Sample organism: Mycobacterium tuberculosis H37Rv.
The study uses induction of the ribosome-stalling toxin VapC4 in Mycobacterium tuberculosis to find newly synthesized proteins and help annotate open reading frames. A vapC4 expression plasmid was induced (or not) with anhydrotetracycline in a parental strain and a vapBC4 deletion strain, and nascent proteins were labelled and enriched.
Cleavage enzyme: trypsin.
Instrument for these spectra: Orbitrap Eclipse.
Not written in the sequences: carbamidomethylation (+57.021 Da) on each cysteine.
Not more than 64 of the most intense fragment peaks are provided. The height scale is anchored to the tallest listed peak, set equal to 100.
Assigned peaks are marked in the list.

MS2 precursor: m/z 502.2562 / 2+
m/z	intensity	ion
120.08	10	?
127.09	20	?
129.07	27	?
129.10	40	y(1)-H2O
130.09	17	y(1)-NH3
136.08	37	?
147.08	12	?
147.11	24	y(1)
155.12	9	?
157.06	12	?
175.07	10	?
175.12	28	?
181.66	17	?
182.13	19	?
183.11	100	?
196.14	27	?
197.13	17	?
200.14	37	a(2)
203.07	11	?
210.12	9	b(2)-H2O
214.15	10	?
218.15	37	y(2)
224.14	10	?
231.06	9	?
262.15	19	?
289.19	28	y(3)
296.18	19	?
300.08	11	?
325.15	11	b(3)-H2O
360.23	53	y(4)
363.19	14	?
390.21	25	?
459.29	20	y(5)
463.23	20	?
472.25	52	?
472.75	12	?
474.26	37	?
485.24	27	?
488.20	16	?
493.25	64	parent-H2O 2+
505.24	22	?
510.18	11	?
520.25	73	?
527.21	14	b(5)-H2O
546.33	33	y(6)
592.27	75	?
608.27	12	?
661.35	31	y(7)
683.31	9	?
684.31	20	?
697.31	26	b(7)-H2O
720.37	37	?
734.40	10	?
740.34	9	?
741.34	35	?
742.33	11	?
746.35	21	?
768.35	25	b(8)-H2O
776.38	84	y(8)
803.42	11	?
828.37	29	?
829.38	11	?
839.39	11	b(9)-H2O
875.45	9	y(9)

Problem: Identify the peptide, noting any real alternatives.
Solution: QVDDSVAAAK
Confidence in the match: 99%

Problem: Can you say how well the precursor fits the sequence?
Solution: Computed m/z 502.2564, giving -0.3 ppm error.